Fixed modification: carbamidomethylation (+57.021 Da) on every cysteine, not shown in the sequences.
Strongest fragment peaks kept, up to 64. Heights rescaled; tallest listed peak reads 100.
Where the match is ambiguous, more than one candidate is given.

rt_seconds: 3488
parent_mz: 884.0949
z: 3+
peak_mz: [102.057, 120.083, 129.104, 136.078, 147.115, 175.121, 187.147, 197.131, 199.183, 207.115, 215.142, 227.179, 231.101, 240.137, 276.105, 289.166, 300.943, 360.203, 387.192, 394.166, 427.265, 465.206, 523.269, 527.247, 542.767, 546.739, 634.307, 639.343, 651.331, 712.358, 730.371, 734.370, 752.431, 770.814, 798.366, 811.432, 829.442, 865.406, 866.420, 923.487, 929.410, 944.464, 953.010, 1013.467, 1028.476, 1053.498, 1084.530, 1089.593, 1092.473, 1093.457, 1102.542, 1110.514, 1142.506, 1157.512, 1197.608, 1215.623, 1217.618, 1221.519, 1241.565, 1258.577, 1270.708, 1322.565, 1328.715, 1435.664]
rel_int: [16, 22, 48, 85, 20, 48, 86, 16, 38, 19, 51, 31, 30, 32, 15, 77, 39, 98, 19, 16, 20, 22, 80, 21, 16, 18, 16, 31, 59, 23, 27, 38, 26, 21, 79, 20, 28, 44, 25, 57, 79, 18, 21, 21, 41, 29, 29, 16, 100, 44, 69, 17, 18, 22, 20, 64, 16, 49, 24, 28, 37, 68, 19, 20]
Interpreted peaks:
102.057  a1
136.078  imm(Y)
175.121  y1
187.147  internal-LT-28
197.131  internal-LT-18
199.183  internal-LL-28
215.142  internal-LT
227.179  internal-LL
231.101  internal-TE
240.137  b2-18
276.105  internal-M(ox)Q
289.166  y2
360.203  y3
387.192  internal-DSAL
394.166  internal-TEY
465.206  y7^2
523.269  y4
542.767  b10-18^2
546.739  y8^2
634.307  y5-17
651.331  y5
712.358  b6-18
730.371  b6
734.370  y6-64
798.366  y6
811.432  b7-18
829.442  b7
865.406  y7-64
929.410  y7
944.464  b8
1028.476  y8-64
1084.530  b10-18
1092.473  y8
1102.542  b10
1157.512  y9-64
1197.608  b11-18
1215.623  b11
1221.519  y9
1322.565  y10
1328.715  b12
1435.664  y11
Plausible peptides:
#1 EKTEEIVDSALLTEYMM(ox)QYANR [0.95]
Mods: oxidation on M17 | Elemental formula: C113H180N28O41S2 | Mass error: +12.3 ppm | Backbone bonds with an ion: 15 of 21 | Precursor neutral mass: 2649.263 Da | Stretches of unproven order: E1-I6, S9-A10

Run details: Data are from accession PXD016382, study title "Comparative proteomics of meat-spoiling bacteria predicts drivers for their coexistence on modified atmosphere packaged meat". Recorded for this sample: material: bacterial cells; medium: meat simulation medium; time: exponential growth phase. The proteins were cleaved with trypsin. Fragmentation by HCD; spectra measured on Q Exactive HF-X.